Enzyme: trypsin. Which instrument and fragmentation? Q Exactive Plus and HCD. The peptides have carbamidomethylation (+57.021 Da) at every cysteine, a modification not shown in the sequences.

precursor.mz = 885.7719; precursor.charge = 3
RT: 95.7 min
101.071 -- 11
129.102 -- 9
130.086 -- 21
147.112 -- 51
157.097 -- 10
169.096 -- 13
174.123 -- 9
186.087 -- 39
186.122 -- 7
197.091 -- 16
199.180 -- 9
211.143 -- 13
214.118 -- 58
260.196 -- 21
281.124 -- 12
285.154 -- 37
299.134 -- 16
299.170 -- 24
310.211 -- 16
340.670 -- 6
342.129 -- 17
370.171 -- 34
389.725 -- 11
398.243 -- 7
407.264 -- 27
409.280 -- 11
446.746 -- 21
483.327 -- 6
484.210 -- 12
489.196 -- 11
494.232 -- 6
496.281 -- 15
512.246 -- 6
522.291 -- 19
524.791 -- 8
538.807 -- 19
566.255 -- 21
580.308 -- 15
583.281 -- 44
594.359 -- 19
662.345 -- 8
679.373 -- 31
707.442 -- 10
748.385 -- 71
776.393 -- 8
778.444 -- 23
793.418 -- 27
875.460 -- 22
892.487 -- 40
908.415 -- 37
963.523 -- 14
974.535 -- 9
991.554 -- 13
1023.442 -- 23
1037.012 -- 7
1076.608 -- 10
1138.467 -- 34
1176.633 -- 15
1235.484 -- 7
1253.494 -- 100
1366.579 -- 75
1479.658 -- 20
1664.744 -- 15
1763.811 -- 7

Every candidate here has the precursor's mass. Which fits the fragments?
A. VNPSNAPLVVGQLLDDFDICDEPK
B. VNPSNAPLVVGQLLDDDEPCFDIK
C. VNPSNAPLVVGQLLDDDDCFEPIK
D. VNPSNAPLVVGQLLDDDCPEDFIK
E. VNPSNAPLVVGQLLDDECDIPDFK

Option D. The b and y ions that match come to 16 for A, 19 for B, 18 for C, 21 for D and 16 for E.

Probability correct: 99%
Annotation: 147.11 y1; 260.20 y2; 407.26 y3; 522.29 y4; 748.39 y6; 908.42 y7; 1023.44 y8; 1138.47 y9; 1253.49 y10; 1366.58 y11; 1479.66 y12; 1664.74 y14; 1763.81 y15; 1037.01 y18²⁺; 214.12 b2; 512.25 b5; 583.28 b6; 793.42 b8; 892.49 b9; 991.55 b10; 1176.63 b12; 129.10 y1-H2O; 130.09 y1-NH3; 1235.48 y10-H2O; 197.09 b2-NH3; 494.23 b5-H2O; 566.26 b6-NH3; 776.39 b8-NH3; 875.46 b9-NH3; 974.54 b10-NH3; 186.12 a2; 157.10 internal VG; 169.10 internal AP; 186.09 internal NA; 211.14 internal PL; 281.12 internal NPS-H2O; 285.15 internal VGQ; 299.13 internal NPS; 299.17 internal GQL; 310.21 internal PLV; 342.13 internal PED; 370.17 internal PSNA; 409.28 internal PLVV; 489.20 internal PEDF; 580.31 internal PSNAPL; 594.36 internal PLVVGQ; 101.07 immonium Q